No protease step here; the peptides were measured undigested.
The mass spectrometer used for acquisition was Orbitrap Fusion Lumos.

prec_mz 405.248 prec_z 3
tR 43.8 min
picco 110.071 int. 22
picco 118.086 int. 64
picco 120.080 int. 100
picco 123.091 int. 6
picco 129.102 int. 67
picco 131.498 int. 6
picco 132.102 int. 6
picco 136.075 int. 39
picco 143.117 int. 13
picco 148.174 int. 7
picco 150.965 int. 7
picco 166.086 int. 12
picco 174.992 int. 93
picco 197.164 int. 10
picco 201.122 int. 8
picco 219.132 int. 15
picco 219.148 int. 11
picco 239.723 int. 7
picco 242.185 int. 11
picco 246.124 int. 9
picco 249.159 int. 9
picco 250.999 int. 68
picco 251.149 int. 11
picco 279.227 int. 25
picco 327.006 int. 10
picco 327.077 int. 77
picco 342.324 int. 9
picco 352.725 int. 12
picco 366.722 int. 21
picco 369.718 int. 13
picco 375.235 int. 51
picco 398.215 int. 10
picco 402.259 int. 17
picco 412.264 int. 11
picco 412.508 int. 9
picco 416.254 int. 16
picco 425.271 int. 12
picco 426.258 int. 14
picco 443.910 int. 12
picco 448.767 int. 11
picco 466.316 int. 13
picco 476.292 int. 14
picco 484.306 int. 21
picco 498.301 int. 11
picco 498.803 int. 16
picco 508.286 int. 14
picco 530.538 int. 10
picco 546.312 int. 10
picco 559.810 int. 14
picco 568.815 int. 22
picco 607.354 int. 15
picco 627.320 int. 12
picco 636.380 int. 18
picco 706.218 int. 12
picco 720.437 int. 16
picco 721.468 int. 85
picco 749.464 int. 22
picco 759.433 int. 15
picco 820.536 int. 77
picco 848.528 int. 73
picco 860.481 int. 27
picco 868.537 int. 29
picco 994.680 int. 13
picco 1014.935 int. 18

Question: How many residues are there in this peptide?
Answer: 10 residues long.

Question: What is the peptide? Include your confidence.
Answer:
1. KLKEHLVFTV [confident]

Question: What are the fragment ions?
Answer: 120.080 Imm-F, 721.468 a6, 820.536 a7, 848.528 b7, 118.086 y1, 375.235 b6++, 749.464 b6, 110.071 Imm-H, 366.722 b6-NH3++, 636.380 b5, 416.254 b7-NH3++, 219.132 y2, 508.286 internal LKEH, 242.185 b2, 498.301 b8++, 201.122 y2-H2O

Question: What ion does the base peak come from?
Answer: For m/z 120.080, the assignment is Imm-F: the immonium ion of phenylalanine.

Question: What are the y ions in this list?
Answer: y1 and y2.